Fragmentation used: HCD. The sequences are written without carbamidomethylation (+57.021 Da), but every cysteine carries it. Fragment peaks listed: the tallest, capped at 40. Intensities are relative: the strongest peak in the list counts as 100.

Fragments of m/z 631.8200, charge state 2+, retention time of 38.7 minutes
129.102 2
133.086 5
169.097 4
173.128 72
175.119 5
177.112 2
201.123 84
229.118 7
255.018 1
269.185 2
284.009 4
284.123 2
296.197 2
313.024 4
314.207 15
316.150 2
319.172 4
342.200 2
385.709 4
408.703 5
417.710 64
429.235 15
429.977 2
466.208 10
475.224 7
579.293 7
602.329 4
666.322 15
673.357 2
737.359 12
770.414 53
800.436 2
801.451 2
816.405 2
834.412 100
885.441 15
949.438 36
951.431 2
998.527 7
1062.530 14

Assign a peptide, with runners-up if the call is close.
1. SLLDPASIM[Oxidation]SGR [0.90]

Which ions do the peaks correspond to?
175.119 (y1); 319.172 (y3); 466.208 (y4); 579.293 (y5); 666.322 (y6); 737.359 (y7); 834.412 (y8); 417.710 (y8++); 949.438 (y9); 475.224 (y9++); 1062.530 (y10); 201.123 (b2); 314.207 (b3); 429.235 (b4); 602.329 (y6-CH4SO); 770.414 (y8-CH4SO); 816.405 (y8-H2O); 385.709 (y8-CH4SO++); 408.703 (y8-H2O++); 885.441 (y9-CH4SO); 998.527 (y10-CH4SO); 296.197 (b3-H2O); 173.128 (a2); 169.097 (int. PA); 229.118 (int. LD); 284.123 (int. DPA); 342.200 (int. LLD)

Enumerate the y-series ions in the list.
y1, y3, y4, y5, y6, y7, y8, y9 and y10.